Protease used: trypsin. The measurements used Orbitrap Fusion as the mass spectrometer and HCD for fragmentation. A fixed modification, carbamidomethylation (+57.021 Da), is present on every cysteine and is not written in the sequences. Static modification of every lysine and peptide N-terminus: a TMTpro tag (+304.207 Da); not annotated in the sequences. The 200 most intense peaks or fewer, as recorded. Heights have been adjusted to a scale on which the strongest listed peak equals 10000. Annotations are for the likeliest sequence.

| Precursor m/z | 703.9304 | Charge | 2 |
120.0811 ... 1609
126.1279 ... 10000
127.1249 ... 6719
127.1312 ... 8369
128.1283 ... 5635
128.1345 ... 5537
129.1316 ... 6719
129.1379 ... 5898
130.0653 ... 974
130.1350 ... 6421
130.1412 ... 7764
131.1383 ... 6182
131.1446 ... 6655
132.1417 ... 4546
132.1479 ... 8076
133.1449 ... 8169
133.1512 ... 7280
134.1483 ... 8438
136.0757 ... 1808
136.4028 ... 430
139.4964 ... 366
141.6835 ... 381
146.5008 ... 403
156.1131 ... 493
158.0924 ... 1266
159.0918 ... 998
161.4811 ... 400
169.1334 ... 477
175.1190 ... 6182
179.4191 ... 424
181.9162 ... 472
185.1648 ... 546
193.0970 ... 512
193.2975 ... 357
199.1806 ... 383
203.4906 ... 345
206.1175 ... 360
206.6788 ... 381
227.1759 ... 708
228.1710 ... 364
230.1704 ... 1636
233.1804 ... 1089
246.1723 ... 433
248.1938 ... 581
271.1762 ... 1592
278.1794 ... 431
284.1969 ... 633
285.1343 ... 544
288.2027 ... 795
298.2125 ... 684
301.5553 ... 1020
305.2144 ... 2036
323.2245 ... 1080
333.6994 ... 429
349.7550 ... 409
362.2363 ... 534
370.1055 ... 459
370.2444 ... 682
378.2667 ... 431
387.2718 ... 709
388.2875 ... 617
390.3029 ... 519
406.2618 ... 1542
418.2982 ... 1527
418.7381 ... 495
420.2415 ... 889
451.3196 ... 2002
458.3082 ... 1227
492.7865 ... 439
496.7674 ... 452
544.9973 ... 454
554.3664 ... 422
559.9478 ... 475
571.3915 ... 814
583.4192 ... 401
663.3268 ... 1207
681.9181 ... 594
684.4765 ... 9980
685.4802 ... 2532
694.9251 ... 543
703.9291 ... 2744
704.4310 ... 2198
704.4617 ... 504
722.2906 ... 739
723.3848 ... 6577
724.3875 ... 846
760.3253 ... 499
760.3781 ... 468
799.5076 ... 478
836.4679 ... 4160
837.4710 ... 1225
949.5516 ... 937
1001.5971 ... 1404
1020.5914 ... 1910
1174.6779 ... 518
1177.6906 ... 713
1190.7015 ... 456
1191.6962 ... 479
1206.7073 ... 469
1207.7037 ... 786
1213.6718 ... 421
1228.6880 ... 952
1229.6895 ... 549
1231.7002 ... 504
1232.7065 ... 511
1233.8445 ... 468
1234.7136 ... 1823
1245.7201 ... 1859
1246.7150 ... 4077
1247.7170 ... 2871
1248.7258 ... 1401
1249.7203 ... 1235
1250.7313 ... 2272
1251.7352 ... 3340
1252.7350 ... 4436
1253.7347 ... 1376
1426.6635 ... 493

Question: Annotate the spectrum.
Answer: y1 +R (175.1190); y2 +L (288.2027); y3 +V (387.2718); y4 +A (458.3082); y5 +I (571.3915); y6 +I (684.4765); y7 +D (799.5076); y9 +TT (1001.5971); b1 +T (406.2618); b4 +TTD (723.3848); b5 +I (836.4679); b6 +I (949.5516); b7 +A (1020.5914); y1-NH3 (158.0924); y2-NH3 (271.1762); y3-NH3 (370.2444); y5-NH3 (554.3664); y9-NH3++ (492.7865); a1 (378.2667); prec-H2O++ (694.9251); prec++ (703.9291); int(II-CO) (199.1806); int(II) (227.1759); int(IAV) (284.1969); int(IIA) (298.2125); intact tag (305.2144); tag reporter (126.1279); tag reporter (127.1249); tag reporter (127.1312); tag reporter (128.1283); tag reporter (128.1345); tag reporter (129.1316); tag reporter (129.1379); tag reporter (130.1350); tag reporter (130.1412); tag reporter (131.1383); tag reporter (131.1446); tag reporter (132.1417); tag reporter (132.1479); tag reporter (133.1449); tag reporter (133.1512); tag reporter (134.1483); y6 iso1 (685.4802); prec++ iso1 (704.4310); b4 iso1 (724.3875); b5 iso1 (837.4710)

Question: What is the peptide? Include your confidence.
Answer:
1) TTTDIIAVLR - confident

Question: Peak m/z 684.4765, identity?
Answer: The ion y6 gives the peak at m/z 684.4765; it corresponds to the last 6 residues (IIAVLR), charge 1+.

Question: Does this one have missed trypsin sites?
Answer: Zero.